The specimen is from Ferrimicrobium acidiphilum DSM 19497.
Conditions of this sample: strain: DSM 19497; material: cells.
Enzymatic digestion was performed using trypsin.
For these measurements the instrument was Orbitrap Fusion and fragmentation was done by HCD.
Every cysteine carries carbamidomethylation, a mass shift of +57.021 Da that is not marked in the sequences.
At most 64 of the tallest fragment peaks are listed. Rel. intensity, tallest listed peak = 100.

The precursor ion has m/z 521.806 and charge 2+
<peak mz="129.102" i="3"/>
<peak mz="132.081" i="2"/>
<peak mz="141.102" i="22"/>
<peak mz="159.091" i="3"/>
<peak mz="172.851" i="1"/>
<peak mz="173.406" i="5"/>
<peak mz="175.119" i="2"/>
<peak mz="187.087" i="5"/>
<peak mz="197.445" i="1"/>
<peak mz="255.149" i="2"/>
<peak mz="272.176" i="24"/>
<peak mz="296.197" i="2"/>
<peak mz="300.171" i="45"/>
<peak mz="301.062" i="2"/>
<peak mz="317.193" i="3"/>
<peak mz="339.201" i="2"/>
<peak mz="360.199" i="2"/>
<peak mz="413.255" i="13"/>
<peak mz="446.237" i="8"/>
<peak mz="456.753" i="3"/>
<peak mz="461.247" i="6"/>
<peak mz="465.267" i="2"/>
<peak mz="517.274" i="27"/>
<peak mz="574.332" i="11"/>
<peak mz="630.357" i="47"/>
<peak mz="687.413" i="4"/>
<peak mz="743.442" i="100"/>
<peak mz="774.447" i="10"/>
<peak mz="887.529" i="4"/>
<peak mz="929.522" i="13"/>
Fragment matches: imm W (159.09), y1 (175.12), a2 (272.18), b2 (300.17), y3 (317.19), b3 (413.26), y4 (446.24), y8-NH3++ (456.75), y8++ (465.27), y5 (517.27), y6 (630.36), y7 (743.44), y8 (929.52)
Best hit: IWLLAEAAR (confidence 99%)
Matched intensity: 78%; Bonds covered: 7 of 8; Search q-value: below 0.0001; Order not shown by the fragments: none